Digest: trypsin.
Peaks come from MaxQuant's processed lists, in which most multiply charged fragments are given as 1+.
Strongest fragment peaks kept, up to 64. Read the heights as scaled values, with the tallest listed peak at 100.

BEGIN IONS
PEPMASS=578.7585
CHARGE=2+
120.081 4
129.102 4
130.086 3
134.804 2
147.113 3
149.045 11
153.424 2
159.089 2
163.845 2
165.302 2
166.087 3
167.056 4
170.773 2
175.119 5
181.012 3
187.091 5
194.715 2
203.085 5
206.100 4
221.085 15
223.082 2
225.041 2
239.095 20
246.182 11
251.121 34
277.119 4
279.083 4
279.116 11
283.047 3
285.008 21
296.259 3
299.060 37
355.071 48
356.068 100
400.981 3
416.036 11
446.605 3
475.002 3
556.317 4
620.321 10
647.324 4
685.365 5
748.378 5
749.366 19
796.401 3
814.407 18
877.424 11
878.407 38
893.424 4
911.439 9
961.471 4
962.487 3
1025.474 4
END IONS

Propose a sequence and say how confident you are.
1) MFEEAQM(ox)VR 0.98

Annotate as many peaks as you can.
{"120.081": "immonium F", "175.119": "y(1)", "251.121": "a(2)", "279.116": "b(2)", "620.321": "y(5)", "685.365": "y(6)-CH4SO", "749.366": "y(6)", "814.407": "y(7)-CH4SO", "878.407": "y(7)", "961.471": "y(8)-CH4SO", "1025.474": "y(8)"}